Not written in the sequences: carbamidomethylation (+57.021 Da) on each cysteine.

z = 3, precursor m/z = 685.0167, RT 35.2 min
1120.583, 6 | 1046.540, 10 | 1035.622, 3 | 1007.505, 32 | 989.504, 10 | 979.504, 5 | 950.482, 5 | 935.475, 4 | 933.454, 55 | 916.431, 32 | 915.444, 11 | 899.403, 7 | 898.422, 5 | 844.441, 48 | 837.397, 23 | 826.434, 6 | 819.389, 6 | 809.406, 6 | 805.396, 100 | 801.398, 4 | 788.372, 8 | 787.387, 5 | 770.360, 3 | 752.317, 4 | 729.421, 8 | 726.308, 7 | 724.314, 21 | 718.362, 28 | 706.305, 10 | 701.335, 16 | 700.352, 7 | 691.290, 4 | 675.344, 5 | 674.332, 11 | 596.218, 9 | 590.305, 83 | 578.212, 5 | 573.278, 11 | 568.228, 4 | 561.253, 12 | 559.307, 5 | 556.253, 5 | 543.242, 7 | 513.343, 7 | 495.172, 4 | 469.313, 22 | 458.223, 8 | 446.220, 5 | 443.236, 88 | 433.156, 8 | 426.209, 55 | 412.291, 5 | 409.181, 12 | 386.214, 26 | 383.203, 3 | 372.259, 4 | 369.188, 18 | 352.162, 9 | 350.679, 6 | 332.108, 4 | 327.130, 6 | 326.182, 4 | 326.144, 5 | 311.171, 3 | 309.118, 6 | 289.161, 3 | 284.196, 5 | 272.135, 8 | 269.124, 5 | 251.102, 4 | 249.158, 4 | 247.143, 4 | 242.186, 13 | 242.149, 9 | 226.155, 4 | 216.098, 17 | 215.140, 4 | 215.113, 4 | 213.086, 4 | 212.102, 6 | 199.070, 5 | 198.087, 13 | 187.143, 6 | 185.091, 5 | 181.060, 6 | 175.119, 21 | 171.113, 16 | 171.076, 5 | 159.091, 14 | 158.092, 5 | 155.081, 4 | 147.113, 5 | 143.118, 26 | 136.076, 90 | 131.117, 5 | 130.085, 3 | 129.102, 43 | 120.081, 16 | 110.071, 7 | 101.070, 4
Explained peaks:
175.119  y1
289.161  y2
386.214  y3
443.236  y4
590.305  y5
718.362  y6
805.396  y7
933.454  y8
1046.540  y9
171.113  b2
284.196  b3
412.291  b4
513.343  b5
729.421  b7
844.441  b8
1007.505  b9
1120.583  b10
158.092  y1-NH3
272.135  y2-NH3
369.188  y3-NH3
426.209  y4-NH3
573.278  y5-NH3
701.335  y6-NH3
787.387  y7-H2O
788.372  y7-NH3
915.444  y8-H2O
916.431  y8-NH3
458.223  y8-H2O(2+)
826.434  b8-H2O
143.118  a2
979.504  a9
155.081  int GP
198.087  int QS-H2O
212.102  int PN
216.098  int QS
242.149  int LQ
242.186  int IK
269.124  int GPN
332.108  int TDD
433.156  int TTDD
495.172  int TDDY
101.070  Imm-Q
120.081  Imm-F
136.076  Imm-Y
Top candidate: AVIKTTDDYLQSQFGPNR
Confidence: high, 99%
Modifications: none
Theoretical neutral mass: 2052.0276 Da
Share of listed intensity explained: 70%
Bond coverage: 15 of 17

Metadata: The sample: run type: standard. Which fragmentation method? HCD. The peptides are synthetic standards.